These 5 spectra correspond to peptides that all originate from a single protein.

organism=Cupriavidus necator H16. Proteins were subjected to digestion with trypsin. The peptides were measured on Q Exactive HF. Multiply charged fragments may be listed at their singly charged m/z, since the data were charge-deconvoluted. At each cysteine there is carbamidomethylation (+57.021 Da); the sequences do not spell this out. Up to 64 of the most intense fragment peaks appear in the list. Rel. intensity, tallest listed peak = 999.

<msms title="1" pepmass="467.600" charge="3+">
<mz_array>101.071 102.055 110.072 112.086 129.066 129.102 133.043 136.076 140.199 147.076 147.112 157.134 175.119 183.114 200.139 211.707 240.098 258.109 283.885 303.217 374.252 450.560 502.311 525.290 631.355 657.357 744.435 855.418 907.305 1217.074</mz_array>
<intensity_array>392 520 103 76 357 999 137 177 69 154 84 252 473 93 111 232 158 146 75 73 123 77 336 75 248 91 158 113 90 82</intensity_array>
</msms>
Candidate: KAISEQLEQAKR (high, 99%)
Peak identities: {"101.07": "immonium Q", "102.06": "immonium E", "112.09": "immonium R-NH3", "175.12": "y1", "183.11": "b2-NH3", "200.14": "b2", "303.22": "y2", "374.25": "y3", "502.31": "y4", "631.36": "y5", "657.36": "b6", "744.44": "y6"}

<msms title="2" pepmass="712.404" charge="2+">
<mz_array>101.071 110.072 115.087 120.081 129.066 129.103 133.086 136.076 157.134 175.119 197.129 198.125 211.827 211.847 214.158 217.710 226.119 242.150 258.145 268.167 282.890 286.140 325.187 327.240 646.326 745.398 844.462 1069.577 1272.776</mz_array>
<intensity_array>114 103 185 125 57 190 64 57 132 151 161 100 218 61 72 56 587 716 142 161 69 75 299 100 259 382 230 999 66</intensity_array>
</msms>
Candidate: AGLLPQVVGTAGANR (high, 99%)
Peak identities: {"101.07": "a2", "129.07": "b2", "175.12": "y1", "198.13": "int(PQ-CO)", "214.16": "a3", "226.12": "int(PQ)", "242.15": "b3", "258.15": "int(VGT)", "325.19": "int(PQV)", "646.33": "y7", "745.40": "y8", "844.46": "y9", "1069.58": "y11"}

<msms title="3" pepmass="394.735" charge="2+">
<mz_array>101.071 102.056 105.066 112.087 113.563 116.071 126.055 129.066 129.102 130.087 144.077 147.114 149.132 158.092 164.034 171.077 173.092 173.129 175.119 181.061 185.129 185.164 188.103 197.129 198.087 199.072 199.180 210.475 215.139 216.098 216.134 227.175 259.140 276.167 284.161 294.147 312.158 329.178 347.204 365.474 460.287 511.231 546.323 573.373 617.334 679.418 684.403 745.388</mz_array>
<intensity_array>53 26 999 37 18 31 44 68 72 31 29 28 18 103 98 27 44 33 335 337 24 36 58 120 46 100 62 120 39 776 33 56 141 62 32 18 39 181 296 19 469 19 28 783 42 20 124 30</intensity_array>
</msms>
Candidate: SQLLATR (high, 99%)
Peak identities: {"101.07": "immonium Q", "112.09": "immonium R-NH3", "158.09": "y1-NH3", "173.09": "int(AT)", "175.12": "y1", "185.13": "int(LA)", "188.10": "a2", "198.09": "b2-H2O", "199.07": "b2-NH3", "199.18": "int(LL-CO)", "216.10": "b2", "227.18": "int(LL)", "259.14": "y2-NH3", "276.17": "y2", "312.16": "b3-NH3", "329.18": "b3", "347.20": "y3", "460.29": "y4", "573.37": "y5", "684.40": "y6-NH3"}

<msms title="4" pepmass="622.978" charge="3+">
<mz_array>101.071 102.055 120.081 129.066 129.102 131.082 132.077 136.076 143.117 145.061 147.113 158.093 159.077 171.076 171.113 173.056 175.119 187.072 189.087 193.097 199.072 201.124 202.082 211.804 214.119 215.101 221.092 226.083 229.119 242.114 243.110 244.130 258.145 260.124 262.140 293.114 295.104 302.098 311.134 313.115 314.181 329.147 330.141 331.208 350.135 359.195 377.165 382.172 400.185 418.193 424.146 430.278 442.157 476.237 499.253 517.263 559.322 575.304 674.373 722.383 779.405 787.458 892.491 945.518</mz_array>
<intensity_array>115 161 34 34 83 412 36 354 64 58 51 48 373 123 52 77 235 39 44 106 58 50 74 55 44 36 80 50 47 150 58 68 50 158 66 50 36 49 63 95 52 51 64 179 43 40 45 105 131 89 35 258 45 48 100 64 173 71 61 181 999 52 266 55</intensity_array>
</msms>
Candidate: SATSAVESNQLGYEVGVR (high, 99%)
Peak identities: {"101.07": "immonium Q", "102.06": "immonium E", "131.08": "a2", "136.08": "immonium Y", "143.12": "int(AV-CO)", "158.09": "y1-NH3", "159.08": "b2", "171.08": "int(TS-H2O)", "171.11": "int(AV)", "175.12": "y1", "189.09": "int(TS)", "193.10": "int(GY-CO)", "201.12": "int(VE-CO)", "202.08": "int(SN)", "221.09": "int(GY)", "229.12": "int(VE)", "242.11": "b3-H2O", "243.11": "int(NQ)", "258.15": "int(SAV)", "260.12": "b3", "293.11": "int(YE)", "314.18": "y3-NH3", "329.15": "b4-H2O", "330.14": "int(SNQ)", "331.21": "y3", "350.14": "int(GYE)", "359.20": "int(TSAV)", "400.19": "b5-H2O", "418.19": "b5", "430.28": "y4", "499.25": "b6-H2O", "517.26": "b6", "559.32": "y5", "722.38": "y6", "779.41": "y7", "892.49": "y8"}

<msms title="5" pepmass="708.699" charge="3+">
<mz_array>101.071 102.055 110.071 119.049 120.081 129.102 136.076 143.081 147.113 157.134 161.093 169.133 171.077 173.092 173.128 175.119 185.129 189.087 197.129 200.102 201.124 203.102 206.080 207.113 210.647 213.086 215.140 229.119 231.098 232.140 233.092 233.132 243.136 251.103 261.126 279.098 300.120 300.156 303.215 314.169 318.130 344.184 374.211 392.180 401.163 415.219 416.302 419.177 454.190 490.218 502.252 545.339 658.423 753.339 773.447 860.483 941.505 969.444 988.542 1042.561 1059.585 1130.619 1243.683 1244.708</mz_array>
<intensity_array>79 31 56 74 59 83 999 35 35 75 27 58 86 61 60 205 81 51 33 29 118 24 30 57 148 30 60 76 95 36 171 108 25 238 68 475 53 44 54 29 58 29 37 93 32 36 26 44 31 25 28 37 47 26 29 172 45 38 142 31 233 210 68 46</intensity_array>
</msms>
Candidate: YDLATSTEIAAQSDLEIKR (high, 99%)
Peak identities: {"101.07": "immonium Q", "102.06": "immonium E", "136.08": "immonium Y", "143.08": "int(AA)", "157.13": "int(LA-CO)", "161.09": "int(TS-CO)", "171.08": "int(TS-H2O)", "173.09": "int(AT)", "175.12": "y1", "185.13": "int(LA)", "189.09": "int(TS)", "200.10": "int(AQ)", "201.12": "int(DL-CO)", "203.10": "int(TE-CO)", "213.09": "int(TE-H2O)", "215.14": "int(EI-CO)", "229.12": "int(DL)", "231.10": "int(TE)", "243.14": "int(EI)", "251.10": "a2", "279.10": "b2", "300.12": "int(STE-H2O)", "300.16": "int(DLA)", "303.22": "y2", "314.17": "int(EIA)", "318.13": "int(STE)", "344.18": "int(TEI)", "392.18": "b3", "415.22": "int(TEIA)", "416.30": "y3", "419.18": "int(TSTE)", "545.34": "y4", "658.42": "y5", "773.45": "y6", "860.48": "y7", "988.54": "y8", "1042.56": "y9-NH3", "1059.59": "y9", "1130.62": "y10", "1243.68": "y11"}

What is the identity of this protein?
Cation/multidrug efflux system outer membrane porin (acrC5, Q0K7R6).

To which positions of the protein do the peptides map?
SQLLATR (59-65), AGLLPQVVGTAGANR (73-87), KAISEQLEQAKR (179-190), YDLATSTEIAAQSDLEIKR (209-227), SATSAVESNQLGYEVGVR (391-408).

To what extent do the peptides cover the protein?
14% of the protein: 71 of 505 residues.